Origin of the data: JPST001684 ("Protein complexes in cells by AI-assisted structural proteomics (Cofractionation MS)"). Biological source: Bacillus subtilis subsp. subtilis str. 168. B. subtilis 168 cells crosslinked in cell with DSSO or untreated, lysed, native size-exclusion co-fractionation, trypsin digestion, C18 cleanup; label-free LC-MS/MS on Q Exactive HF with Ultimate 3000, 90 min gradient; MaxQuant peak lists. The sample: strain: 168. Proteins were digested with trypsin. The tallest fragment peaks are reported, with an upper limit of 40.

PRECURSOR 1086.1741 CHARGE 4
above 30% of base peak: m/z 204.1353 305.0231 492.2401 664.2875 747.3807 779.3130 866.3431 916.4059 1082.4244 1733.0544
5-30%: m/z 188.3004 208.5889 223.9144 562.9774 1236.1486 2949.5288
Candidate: KQDNTNTNPSDNNNQDQSNDNDNDNSNNQDTSDGDSNSGK - low, 60%
Observed mass: 4340.667 Da
Fragment ions:
* 204.14 = y2
* 492.24 = y5
* 664.29 = y7
* 779.31 = y8
* 866.34 = y9
* 916.41 = b8
* 1082.42 = y11